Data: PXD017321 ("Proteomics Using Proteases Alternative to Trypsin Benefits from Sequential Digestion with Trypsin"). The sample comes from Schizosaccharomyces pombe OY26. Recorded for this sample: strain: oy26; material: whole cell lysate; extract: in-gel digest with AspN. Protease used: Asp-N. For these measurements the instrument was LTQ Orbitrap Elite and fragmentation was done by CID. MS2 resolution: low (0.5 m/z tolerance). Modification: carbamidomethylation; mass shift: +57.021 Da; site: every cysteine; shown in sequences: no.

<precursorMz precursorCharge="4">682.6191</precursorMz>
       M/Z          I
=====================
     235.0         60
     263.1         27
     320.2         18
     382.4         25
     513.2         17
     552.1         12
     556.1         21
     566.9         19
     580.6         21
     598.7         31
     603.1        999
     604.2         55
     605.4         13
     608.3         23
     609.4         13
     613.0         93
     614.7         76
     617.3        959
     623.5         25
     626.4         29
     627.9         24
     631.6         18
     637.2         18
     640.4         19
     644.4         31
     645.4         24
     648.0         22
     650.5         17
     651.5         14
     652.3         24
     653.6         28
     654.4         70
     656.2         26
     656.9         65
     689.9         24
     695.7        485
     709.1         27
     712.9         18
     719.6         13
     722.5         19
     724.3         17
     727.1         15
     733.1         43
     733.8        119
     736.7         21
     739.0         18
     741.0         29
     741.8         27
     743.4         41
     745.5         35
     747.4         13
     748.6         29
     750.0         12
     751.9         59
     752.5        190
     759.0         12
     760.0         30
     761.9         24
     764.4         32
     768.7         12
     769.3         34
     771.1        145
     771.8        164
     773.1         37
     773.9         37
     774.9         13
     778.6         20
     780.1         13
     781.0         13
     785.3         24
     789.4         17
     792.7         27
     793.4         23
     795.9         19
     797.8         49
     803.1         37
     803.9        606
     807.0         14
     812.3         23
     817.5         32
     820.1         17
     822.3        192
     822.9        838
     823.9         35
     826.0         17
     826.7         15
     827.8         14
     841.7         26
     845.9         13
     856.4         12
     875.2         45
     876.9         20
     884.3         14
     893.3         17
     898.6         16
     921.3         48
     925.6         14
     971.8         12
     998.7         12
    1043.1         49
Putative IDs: {"DFGPGGISGVGSLTRANKDGQGVRVIVA": "confident"}
PTMs: none
Theoretical neutral mass: 2726.4464 Da
Precursor error: +0.3 ppm
Bond coverage: 6 of 27
Organism: Schizosaccharomyces pombe
Neutral mass: 2726.447 Da
Stretches of unproven order: D1-F2, P4-G5, G6-I7, S8-V10, G11-L13, T14-A28
Explained peaks:
ion	m/z
b2	263.1
b7	644.4
y21^3	695.7
y23^3	752.5
y15^2	792.7
y25^3	803.9
y26^3	822.9
y18^2	921.3